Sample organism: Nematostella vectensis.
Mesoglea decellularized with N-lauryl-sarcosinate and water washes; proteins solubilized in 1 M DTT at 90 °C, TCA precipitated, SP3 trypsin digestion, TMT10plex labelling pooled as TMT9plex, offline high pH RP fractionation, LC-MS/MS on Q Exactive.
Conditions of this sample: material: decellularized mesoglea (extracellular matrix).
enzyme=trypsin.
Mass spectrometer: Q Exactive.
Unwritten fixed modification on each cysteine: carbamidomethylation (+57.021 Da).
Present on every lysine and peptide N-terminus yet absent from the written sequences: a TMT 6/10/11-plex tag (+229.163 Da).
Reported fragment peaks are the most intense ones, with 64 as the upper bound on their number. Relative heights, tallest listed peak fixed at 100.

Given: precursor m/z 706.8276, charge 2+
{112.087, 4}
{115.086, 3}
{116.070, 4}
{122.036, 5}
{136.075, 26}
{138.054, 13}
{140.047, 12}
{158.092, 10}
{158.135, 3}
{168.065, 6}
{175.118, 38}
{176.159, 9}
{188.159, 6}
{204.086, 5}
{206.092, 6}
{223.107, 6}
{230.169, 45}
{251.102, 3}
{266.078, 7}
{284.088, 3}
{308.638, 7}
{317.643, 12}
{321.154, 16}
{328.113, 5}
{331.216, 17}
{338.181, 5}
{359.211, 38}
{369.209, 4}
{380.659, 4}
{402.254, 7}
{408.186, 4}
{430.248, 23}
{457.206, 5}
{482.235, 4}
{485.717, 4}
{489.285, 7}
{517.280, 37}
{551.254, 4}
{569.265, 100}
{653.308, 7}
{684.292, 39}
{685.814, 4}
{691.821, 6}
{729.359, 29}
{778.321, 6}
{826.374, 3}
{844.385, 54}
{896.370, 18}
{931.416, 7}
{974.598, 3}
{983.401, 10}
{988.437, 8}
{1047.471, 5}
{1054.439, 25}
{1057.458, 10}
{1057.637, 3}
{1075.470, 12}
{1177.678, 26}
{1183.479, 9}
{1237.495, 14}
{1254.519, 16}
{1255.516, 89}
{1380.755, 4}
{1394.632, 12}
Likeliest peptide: EASPDDSGSYR [almost certain]
Modified residues: only the fixed ones
Chemical formula: C55[13C]4H90N15[15N]O24
Calculated monoisotopic mass: 1411.6418 Da
Mass error: -0.8 ppm
Intensity explained: 66%
Cleavages seen: 9 of 10
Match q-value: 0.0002
Measured neutral mass: 1411.641 Da
Order not fixed by the main ion series: P4-D5
Peak identities:
| m/z | ion |
|---|---|
| 569.265 | y5 |
| 844.385 | b6 |
| 230.169 | cleaved tag |
| 684.292 | y6 |
| 359.211 | b1 |
| 175.118 | y1 |
| 517.280 | b3 |
| 729.359 | b5 |
| 136.075 | imm. Y |
| 1054.439 | y10 |
| 430.248 | b2 |
| 896.370 | y8 |
| 331.216 | a1 |
| 321.154 | y2-NH3 |
| 1075.470 | b9 |
| 158.092 | y1-NH3 |
| 983.401 | y9 |
| 1057.458 | b9-H2O |
| 988.437 | b8 |
| 931.416 | b7 |
| 489.285 | a3 |
| 402.254 | a2 |
| 223.107 | internal SY-CO |
| 1047.471 | a9 |
| 328.113 | internal PDD |
| 338.181 | y2 |
| 112.087 | imm. R-NH3 |
| 408.186 | y3-NH3 |
| 482.235 | y4 |
| 551.254 | y5-H2O |
| 251.102 | internal SY |
| 826.374 | b6-H2O |